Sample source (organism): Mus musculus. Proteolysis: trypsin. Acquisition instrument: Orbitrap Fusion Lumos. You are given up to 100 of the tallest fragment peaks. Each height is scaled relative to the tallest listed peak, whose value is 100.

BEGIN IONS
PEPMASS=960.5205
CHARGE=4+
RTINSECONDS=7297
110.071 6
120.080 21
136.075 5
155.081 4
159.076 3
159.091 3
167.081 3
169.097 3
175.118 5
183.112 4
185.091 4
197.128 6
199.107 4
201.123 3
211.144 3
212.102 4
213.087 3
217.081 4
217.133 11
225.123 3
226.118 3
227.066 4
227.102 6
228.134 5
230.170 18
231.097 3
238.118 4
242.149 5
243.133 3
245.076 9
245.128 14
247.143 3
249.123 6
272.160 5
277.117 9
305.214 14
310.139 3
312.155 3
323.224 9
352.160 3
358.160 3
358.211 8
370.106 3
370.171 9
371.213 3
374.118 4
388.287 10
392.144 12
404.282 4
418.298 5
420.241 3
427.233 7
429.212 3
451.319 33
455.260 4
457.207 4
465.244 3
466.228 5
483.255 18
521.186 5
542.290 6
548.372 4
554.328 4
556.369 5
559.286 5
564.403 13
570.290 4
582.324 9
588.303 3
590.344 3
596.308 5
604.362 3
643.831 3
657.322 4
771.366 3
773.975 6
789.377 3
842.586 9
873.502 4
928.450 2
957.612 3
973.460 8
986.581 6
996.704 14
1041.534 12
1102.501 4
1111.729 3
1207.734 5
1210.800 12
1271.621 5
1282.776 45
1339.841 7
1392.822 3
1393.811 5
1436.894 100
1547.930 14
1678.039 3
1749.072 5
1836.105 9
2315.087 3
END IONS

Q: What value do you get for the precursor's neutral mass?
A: The value is 3838.053 Da, the product of (m/z − 1.00728) and 4.

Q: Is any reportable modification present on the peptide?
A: Yes. Modification list: a TMTpro tag on K27 and a TMTpro tag on K29.

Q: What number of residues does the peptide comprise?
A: Its length is 29 residues.

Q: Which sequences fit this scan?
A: {"ETPFLSNPGTNLVFEDEISALQPEVDK[+304.2071]LK[+304.2071]": 0.99}

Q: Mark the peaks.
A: F immonium 120.080; b(2)-H2O 213.087; b(2) 231.097; internal ISA 272.160; intact tag 305.214; b(3)-H2O 310.139; internal DEI 358.160; internal PFL 358.211; internal NPGT 370.171; internal EDE 374.118; internal FED 392.144; y(1) 451.319; b(4)-H2O 457.207; internal PGTNL 483.255; internal FEDE 521.186; y(4)++ 556.369; internal PFLSN 559.286; y(2) 564.403; b(5)-H2O 570.290; internal PGTNLV 582.324; b(5) 588.303; b(6)-H2O 657.322; b(7)-H2O 771.366; y(8)-H2O++ 773.975; b(7) 789.377; internal PEVDK[+304.2071] 873.502; internal PEVDK[+304.2071]L 986.581; y(3) 996.704; y(4) 1111.729; y(5) 1210.800; b(12) 1271.621; y(6) 1339.841; y(7) 1436.894; y(8)-NH3 1547.930; y(9) 1678.039; y(10) 1749.072; y(11) 1836.105